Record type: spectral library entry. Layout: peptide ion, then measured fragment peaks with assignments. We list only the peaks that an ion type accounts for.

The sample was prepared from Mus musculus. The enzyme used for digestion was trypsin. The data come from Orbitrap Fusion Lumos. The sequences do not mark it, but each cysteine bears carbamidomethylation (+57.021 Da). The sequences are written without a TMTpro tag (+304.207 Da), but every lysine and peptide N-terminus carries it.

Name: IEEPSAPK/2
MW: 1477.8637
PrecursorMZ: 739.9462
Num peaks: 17
305.214 31 cleaved tag
390.305 20 a1
418.301 35 b1
451.325 16 y1
547.348 31 b2
548.376 100 y2
619.409 10 y3
648.388 25 a3
676.389 51 b3
803.499 42 y5
842.457 7 b5-H2O
860.472 17 b5
903.517 8 a6
913.491 7 b6-H2O
914.536 10 y6-H2O
931.506 18 b6
1061.583 8 y7
P(correct): 0.99

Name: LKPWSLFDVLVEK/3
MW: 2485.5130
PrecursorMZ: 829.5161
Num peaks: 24
305.216 43 cleaved tag
371.172 6 internal PWS
390.303 14 a1
418.301 35 b1
425.805 31 b2 2+
451.323 43 y1
562.359 9 y2-H2O
567.374 18 b4 2+
580.366 55 y2
601.884 6 b5-H2O 2+
610.889 38 b5 2+
658.423 6 b6-H2O 2+
667.429 21 b6 2+
679.434 50 y3
740.966 9 b7 2+
746.357 10 internal PWSLFD
792.521 36 y4
798.480 100 b8 2+
822.604 7 a2
848.015 21 b9 2+
850.607 25 b2
891.597 15 y5
1006.620 11 y6
1153.677 7 y7
P(correct): 0.99

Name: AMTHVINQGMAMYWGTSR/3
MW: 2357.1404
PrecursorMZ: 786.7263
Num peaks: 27
110.072 100 imm H
136.076 7 imm Y
159.093 7 imm W
175.119 8 y1
243.110 3 internal NQ
338.184 6 internal THV
364.199 11 b4-H2O 2+
373.204 46 b4 2+
376.256 8 b1
420.222 4 y4
422.739 10 b5 2+
507.294 18 b2
580.350 6 a3
590.335 18 b3-H2O
606.302 5 y5
608.342 61 b3
628.844 4 b9 2+
717.404 6 a4
745.400 13 b4
769.367 6 y6
844.464 4 b5
900.409 8 y7
971.453 9 y8
1102.497 5 y9
1159.508 11 y10
1287.565 5 y11
1401.620 11 y12
P(correct): 0.99

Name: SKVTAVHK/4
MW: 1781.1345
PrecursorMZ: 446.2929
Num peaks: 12
110.072 100 imm H
294.694 32 y2 2+
305.215 23 cleaved tag
392.248 20 b1
412.780 41 b2 2+
451.322 65 y1
462.314 20 b3 2+
503.835 12 b4-H2O 2+
512.840 33 b4 2+
548.360 32 b5 2+
588.382 29 y2
940.589 10 y6-H2O
P(correct): 0.99

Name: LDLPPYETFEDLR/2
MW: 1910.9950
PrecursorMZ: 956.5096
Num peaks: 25
120.081 8 imm F
136.076 7 imm Y
158.093 6 y1-NH3
175.120 28 y1
271.178 5 y2-NH3
288.204 100 y2
305.216 14 cleaved tag
358.179 5 internal PPY
390.167 4 internal PYE
390.306 14 a1
403.233 8 y3
418.301 18 b1
487.223 15 internal PPYE
533.328 85 b2
588.269 4 internal PPYET
618.416 9 a3
646.413 34 b3
679.347 4 y5
743.470 6 b4
780.392 16 y6
1169.551 15 y9
1266.609 47 y10
1362.670 4 y11-NH3
1379.690 50 y11
1494.728 6 y12
P(correct): 0.99